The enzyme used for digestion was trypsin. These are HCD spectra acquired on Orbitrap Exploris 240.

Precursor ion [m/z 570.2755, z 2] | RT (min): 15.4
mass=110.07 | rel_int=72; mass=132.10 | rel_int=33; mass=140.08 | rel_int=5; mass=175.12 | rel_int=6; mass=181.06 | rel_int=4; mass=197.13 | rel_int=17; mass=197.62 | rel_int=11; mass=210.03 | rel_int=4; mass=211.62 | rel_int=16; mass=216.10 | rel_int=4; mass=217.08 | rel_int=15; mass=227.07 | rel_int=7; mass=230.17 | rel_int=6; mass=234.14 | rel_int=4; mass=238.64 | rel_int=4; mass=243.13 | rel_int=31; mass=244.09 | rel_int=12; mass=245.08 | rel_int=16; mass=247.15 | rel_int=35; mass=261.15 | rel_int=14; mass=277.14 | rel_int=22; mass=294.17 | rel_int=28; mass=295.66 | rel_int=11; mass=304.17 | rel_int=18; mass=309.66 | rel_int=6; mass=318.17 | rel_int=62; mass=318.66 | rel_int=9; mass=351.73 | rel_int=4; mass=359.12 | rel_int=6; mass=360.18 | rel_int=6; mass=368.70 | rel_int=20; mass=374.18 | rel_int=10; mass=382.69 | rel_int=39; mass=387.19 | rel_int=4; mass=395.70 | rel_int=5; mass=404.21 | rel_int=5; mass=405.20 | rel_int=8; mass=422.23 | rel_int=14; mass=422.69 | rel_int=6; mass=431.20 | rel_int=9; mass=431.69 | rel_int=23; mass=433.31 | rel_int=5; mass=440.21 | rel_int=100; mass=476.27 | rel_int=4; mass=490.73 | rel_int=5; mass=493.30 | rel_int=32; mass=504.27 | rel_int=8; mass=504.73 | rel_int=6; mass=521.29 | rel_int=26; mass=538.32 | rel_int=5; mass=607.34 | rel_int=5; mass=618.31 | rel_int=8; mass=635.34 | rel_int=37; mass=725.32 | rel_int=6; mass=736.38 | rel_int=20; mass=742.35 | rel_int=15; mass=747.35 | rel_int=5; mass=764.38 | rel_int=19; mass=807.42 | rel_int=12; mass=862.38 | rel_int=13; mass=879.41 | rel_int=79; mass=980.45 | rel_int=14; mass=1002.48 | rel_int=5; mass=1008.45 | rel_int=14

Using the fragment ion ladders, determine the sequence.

Precursor record: m/z 570.2755 | charge 2+ | neutral mass 1138.536 Da.

The b series is read from the N-terminus and starts from a proton (1.007):
b2 294.17: +293.16 = a mass that would fit H + R
b3 422.23: +128.06 = Q
b4 521.29: +99.06 = V
b5 635.34: +114.05 = N
b6 764.38: +129.04 = E
b7 879.41: +115.03 = D
b8 1008.45: +129.04 = E
Delta mass, final b ion to full peptide (MH+ minus water): 113.08 = L/I

What the steps support is {293.16}QVNEDEL; they leave the rest open. L is written for L/I.

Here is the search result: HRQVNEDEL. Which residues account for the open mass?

The gap of 293.16 is HR, calculated 293.160.
The peptide's calculated mass is 1138.537 Da.

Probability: 99%
Peak annotations: 110.07 -> immonium H | 132.10 -> y1 | 216.10 -> internal NE-CO | 217.08 -> internal ED-CO | 227.07 -> internal ED-H2O | 243.13 -> y2-H2O | 244.09 -> internal NE | 245.08 -> internal ED | 261.15 -> b4^2+ | 277.14 -> b2-NH3 | 294.17 -> b2 | 309.66 -> b5-NH3^2+ | 318.17 -> b5^2+ | 359.12 -> internal NED | 374.18 -> b6-NH3^2+ | 382.69 -> b6^2+ | 404.21 -> b3-H2O | 405.20 -> b3-NH3 | 422.23 -> b3 | 431.20 -> b7-H2O^2+ | 431.69 -> b7-NH3^2+ | 440.21 -> b7^2+ | 493.30 -> a4 | 504.27 -> b4-NH3 | 504.73 -> b8^2+ | 521.29 -> b4 | 607.34 -> a5 | 618.31 -> b5-NH3 | 635.34 -> b5 | 736.38 -> a6 | 747.35 -> b6-NH3 | 764.38 -> b6 | 862.38 -> b7-NH3 | 879.41 -> b7 | 980.45 -> a8 | 1002.48 -> y8 | 1008.45 -> b8